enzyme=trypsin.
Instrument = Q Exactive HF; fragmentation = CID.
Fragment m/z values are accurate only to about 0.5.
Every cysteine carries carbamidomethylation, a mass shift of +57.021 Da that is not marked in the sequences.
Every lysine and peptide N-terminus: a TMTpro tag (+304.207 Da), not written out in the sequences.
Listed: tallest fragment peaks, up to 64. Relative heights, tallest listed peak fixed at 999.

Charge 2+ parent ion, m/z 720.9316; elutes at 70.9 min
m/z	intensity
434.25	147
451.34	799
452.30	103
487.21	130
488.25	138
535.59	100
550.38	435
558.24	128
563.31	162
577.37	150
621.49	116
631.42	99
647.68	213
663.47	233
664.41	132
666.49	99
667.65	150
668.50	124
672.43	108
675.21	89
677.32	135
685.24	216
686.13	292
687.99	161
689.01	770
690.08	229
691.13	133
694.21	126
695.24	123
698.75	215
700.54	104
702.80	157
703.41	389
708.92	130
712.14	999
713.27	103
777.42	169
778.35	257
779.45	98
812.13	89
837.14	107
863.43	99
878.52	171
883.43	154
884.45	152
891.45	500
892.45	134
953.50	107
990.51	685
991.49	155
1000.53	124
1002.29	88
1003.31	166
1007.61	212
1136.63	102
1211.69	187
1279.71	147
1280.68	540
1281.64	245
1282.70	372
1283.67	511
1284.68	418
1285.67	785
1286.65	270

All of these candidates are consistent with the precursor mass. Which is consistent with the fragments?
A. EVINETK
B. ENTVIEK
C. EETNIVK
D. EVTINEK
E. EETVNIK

Candidate C.

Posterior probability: 99%
Assigned peaks:
434.25	b1
451.34	y1
452.30	y1 isotope
550.38	y2
563.31	b2
663.47	y3
712.14	precursor-H2O 2+
777.42	y4
778.35	b4
779.45	b4 isotope
878.52	y5
891.45	b5
892.45	b5 isotope
990.51	b6
991.49	b6 isotope
1007.61	y6